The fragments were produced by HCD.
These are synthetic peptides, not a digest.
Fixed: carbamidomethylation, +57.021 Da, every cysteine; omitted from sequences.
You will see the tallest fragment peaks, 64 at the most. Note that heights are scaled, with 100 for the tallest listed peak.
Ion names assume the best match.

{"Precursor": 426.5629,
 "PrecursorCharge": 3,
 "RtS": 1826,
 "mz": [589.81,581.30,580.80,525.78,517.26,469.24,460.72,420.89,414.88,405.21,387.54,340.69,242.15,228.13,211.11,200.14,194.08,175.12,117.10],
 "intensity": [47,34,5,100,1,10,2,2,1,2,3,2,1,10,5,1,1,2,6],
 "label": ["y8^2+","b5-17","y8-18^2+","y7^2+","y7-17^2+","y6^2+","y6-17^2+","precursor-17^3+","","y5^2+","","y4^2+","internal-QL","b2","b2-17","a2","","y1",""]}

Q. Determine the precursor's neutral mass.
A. 1276.667 Da, the result of (m/z minus 1.00728) times 3.

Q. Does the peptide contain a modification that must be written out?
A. No reportable modification.

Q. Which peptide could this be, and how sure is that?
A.
- VQLQEYWRR (99%)

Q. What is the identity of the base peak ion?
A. Identity of m/z 525.78: y7^2+ - the last 7 residues (LQEYWRR), charge 2+.

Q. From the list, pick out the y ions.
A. y1, y4, y5, y6, y7 and y8.